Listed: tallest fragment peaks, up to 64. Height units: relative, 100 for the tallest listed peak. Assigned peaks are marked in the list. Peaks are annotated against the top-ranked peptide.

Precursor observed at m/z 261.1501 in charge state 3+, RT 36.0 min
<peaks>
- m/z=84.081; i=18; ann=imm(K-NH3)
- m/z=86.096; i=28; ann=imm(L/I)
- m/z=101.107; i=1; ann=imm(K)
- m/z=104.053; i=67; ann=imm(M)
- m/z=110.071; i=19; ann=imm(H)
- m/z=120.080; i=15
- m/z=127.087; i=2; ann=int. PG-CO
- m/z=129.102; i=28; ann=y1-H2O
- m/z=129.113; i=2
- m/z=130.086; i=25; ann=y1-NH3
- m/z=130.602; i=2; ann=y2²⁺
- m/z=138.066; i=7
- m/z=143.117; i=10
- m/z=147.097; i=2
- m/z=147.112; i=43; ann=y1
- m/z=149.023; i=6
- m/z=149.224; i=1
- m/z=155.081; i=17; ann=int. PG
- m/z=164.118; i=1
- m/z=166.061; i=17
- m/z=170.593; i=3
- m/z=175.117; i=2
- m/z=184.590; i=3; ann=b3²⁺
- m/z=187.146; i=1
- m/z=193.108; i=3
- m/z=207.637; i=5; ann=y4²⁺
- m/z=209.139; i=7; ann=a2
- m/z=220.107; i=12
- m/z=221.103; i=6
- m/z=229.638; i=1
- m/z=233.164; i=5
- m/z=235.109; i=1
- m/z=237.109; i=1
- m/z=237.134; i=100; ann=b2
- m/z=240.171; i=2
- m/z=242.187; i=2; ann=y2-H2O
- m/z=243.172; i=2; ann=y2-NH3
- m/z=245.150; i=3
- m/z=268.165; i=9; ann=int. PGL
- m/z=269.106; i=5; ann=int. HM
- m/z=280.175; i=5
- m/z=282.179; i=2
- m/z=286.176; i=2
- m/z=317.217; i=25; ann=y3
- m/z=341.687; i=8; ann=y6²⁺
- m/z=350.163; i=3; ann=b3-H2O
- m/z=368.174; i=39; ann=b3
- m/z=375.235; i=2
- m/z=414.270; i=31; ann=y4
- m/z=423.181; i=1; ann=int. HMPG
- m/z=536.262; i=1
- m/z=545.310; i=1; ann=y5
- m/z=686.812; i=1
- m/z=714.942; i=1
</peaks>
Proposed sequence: VHMPGLK 99%
Modifications: none
Calculated monoisotopic mass: 780.4316 Da
Share of listed intensity explained: 81%
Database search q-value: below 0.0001
Species: Cricetulus griseus
Precursor neutral mass: 780.428 Da

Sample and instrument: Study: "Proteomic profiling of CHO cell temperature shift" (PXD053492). Organism: Cricetulus griseus. Conditions of this sample: strain: CHO-K1 (monoclonal antibody producing); material: cells; medium: SFM-II; treatment: temperature shift to 31 °C. Proteolysis: trypsin. Precursors were fragmented using HCD; instrument: Orbitrap Eclipse.